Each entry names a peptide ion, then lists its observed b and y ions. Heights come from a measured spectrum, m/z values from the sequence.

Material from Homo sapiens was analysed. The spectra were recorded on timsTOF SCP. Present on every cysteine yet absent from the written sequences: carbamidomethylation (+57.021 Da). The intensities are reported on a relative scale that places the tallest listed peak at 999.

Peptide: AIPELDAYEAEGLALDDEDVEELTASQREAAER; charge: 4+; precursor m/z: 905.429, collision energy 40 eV
282.181/999 b(3)
446.236/764 y(4)
524.308/858 b(5)
873.435/106 b(8)
1031.962/964 y(18)^2
1124.022/988 y(20)^2

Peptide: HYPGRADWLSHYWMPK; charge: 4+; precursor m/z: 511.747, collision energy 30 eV
244.166/546 y(2)
301.130/899 b(2)
375.206/604 y(3)
399.188/776 b(7)^2
455.204/841 b(4)
474.723/999 y(7)^2
492.228/647 b(8)^2
548.770/402 b(9)^2
561.285/359 y(4)
592.286/733 b(10)^2
611.305/410 b(5)
660.815/905 b(11)^2
724.349/439 y(5)
742.347/633 b(12)^2
797.369/496 b(7)
900.907/726 b(14)^2
1589.768/65 y(12)

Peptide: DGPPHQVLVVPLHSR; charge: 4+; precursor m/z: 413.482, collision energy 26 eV
354.711/922 y(6)^2
399.210/511 y(3)
521.788/999 b(10)^2
609.347/640 y(5)
708.415/564 y(6)
807.484/394 y(7)

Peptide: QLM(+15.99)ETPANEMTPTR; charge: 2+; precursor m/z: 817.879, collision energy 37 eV
373.219/999 y(3)
605.308/761 y(5)
619.276/606 b(5)
734.350/508 y(6)
901.408/336 b(8)
1016.483/459 y(9)
1030.451/180 b(9)